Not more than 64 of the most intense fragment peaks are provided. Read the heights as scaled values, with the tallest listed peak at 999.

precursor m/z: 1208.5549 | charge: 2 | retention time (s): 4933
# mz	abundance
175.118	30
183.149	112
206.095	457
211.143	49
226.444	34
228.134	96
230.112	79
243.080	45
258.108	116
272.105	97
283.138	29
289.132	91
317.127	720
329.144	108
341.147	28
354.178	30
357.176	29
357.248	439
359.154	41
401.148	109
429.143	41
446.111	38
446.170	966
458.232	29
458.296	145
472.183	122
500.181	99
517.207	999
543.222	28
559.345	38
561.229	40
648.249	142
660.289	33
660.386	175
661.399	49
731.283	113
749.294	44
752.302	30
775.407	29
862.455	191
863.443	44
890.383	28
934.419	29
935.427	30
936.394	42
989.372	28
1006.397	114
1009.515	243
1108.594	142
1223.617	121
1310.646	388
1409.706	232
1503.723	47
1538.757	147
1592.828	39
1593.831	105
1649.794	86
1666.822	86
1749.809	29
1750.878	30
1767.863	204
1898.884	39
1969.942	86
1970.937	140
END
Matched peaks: 357.248: y3, 1310.646: y12, 1009.515: y9, 1409.706: y13, 1767.863: y16, 862.455: y8, 660.386: y6, 1538.757: y14, 458.296: y4, 1108.594: y10, 1970.937: y18 isotope, 1223.617: y11, 329.144: internal-QEA, 500.181: b4-H2O, 1649.794: y15-NH3, 1969.942: y18, 1666.822: y15, 359.154: internal-TQE, 429.143: b3-H2O, 1898.884: y17, 559.345: y5, 357.176: internal-QEV, 775.407: y7, 341.147: internal-TQE-H2O, 989.372: b8-H2O
Peptide matches:
1. [Acetyl]-M[Oxidation]QEAMTQEVSDVFSDTTTPIK: fairly high
Mods: acetylation on the N-terminus and oxidation on M1 | Elemental formula: C101H162N24O40S2 | Monoisotopic mass: 2415.0822 Da | Error: +5.4 ppm | Residues whose order the peaks leave open: M1-E3, P19-K21

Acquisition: Species: Homo sapiens. Sample conditions: clinical group: rheumatoid arthritis; material: CD56+ NK cells; treatment: tocilizumab; time: 4 months; method: LC-MS/MS Q Exactive. Digestion: trypsin. Precursor fragmentation: HCD.